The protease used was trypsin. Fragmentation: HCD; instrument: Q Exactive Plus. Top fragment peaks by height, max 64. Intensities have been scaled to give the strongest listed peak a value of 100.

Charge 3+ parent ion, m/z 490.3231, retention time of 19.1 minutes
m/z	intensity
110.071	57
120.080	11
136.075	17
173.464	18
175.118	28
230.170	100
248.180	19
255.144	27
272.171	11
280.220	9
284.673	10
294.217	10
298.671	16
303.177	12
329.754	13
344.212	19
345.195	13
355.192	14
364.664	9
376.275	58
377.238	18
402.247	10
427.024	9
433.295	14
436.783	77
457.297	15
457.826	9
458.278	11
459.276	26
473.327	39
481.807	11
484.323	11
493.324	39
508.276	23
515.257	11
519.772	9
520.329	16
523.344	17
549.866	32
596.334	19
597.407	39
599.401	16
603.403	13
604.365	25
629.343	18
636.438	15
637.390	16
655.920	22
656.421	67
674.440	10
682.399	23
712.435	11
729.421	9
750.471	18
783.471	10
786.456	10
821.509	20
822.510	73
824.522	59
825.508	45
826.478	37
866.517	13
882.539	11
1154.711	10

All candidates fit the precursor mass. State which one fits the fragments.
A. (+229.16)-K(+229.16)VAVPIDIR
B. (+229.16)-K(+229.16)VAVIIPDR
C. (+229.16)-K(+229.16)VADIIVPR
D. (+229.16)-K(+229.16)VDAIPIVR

The answer is (+229.16)-K(+229.16)VADIIVPR, option C. How many b and y ions does each candidate match? 5 for A, 5 for B, 12 for C and 8 for D.

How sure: 99%
Peak assignments: y1 175.118; whole tag 230.170; y2-NH3 255.144; y2 272.171; b1++ 294.217; b4++ 436.783; y4 484.323; b5++ 493.324; b6++ 549.866; y5 597.407; b7++ 599.401; y6 712.435; y7 783.471; y8 882.539